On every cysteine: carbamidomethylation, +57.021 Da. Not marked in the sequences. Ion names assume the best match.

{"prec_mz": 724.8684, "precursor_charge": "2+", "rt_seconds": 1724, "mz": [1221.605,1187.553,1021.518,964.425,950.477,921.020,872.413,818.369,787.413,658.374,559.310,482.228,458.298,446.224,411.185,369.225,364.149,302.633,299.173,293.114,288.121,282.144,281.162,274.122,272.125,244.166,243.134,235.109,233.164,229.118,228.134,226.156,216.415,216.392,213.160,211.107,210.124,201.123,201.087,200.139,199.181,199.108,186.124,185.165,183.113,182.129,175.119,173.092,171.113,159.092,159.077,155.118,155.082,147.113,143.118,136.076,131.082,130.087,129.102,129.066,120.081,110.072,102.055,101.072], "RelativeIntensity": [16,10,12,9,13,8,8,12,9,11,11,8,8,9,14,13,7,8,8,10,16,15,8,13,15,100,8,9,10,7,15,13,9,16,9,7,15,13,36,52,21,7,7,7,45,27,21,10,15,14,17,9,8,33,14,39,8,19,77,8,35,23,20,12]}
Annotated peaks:
y2: 244.166
y1-H2O: 129.102
a2: 200.139
int. LS-H2O: 183.113
Y immonium: 136.076
int. AE: 201.087
y1: 147.113
E immonium: 102.055
y1-NH3: 130.087
y11: 1221.605
b2-H2O: 210.124
b2: 228.134
int. AEA: 272.125
b3-NH3: 282.144
int. VA: 171.113
int. VA-CO: 143.118
b4-NH3: 411.185
y8: 950.477
y2-H2O: 226.156
int. LS: 201.123
a1: 101.072
y9: 1021.518
y6: 658.374
y5: 559.310
int. AE-CO: 173.092
b11-H2O: 1187.553
int. YE: 293.114
int. VL: 213.160
y4: 446.224
y7: 787.413
int. AY: 235.109
b8-H2O: 872.413
b3: 299.173
b5-NH3: 482.228
b3-H2O: 281.162
int. EV: 229.118
int. VL-CO: 185.165
b2-NH3: 211.107
int. EAY: 364.149
Best hit: QVAEAYEVLSDPK (99%)
Mods: none | Elemental formula: C64H101N15O23 | Mass error: +1.9 ppm | Intensity explained: 69% | Organism: Echinococcus multilocularis

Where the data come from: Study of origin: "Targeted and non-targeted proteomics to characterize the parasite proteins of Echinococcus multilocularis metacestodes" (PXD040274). The biological material was derived from Echinococcus multilocularis. The sample: material: metacestode vesicle tissue; method: nanoLC C18, Q Exactive, data-dependent label-free. Enzyme used for proteolysis: trypsin. Acquired with HCD fragmentation.